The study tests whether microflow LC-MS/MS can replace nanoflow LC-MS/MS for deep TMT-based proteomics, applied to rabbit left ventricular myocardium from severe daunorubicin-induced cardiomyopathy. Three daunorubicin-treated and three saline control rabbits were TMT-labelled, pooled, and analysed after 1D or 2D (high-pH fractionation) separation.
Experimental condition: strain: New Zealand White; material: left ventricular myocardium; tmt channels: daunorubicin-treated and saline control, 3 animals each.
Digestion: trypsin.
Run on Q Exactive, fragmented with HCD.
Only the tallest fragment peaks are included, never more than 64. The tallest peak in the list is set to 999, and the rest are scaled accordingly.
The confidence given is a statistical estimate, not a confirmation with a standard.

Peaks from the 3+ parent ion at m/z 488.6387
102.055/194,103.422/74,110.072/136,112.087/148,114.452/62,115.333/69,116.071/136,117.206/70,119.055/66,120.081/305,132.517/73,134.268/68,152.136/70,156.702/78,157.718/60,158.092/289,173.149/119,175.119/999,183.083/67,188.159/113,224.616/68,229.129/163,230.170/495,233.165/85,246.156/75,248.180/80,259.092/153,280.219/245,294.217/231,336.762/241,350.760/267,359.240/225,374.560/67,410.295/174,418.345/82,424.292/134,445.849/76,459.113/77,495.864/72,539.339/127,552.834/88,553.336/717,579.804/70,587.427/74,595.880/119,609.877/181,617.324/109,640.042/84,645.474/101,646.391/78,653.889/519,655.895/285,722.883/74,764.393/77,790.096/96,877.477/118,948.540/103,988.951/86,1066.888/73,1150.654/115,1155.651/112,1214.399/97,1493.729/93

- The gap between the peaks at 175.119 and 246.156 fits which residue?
  The spacing comes out at 71.037. That corresponds to alanine (A), residue mass 71.037.

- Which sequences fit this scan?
  (tmt)-K(tmt)LFEELAR
Posterior probability: 99%

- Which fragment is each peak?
  102.055 is imm(E); 112.087 is imm(R-17); 120.081 is imm(F); 158.092 is y1-17; 175.119 is y1; 229.129 is y2-17; 230.170 is whole tag; 246.156 is y2; 259.092 is internal EE; 294.217 is b1^2; 350.760 is b2^2; 359.240 is y3; 424.292 is b3^2; 553.336 is b5^2; 587.427 is b1; 609.877 is b6^2; 617.324 is y5; 764.393 is y6; 877.477 is y7

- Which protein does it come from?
  Pyruvate kinase PKM (PKM, P11974), residues 393 to 400; it is shared, with other genes numbering 2.